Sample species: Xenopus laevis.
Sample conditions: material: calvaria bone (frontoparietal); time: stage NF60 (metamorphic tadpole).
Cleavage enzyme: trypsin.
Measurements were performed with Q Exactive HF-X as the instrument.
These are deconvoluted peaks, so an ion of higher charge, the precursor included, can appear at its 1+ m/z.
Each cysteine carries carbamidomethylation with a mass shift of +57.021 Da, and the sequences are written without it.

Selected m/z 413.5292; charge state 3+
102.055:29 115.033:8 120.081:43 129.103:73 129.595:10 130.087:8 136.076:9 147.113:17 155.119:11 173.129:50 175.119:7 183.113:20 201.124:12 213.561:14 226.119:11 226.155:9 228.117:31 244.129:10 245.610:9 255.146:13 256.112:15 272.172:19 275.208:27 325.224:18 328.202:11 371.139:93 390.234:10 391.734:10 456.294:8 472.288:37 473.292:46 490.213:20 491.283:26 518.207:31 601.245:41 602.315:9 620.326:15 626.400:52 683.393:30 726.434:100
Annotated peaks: 147.11 (y1); 275.21 (y2); 390.23 (y3); 491.28 (y4); 620.33 (y5); 371.14 (b3); 518.21 (b4); 129.10 (y1-H2O); 130.09 (y1-NH3); 129.60 (y2-NH3++); 602.32 (y5-H2O); 256.11 (b2-H2O); 601.25 (b5-H2O); 490.21 (a4); 102.06 (imm E); 120.08 (imm F)
Proposed peptides:
- CLD(-18.01)FTETDKK	moderate
Measured neutral mass: 1237.566 Da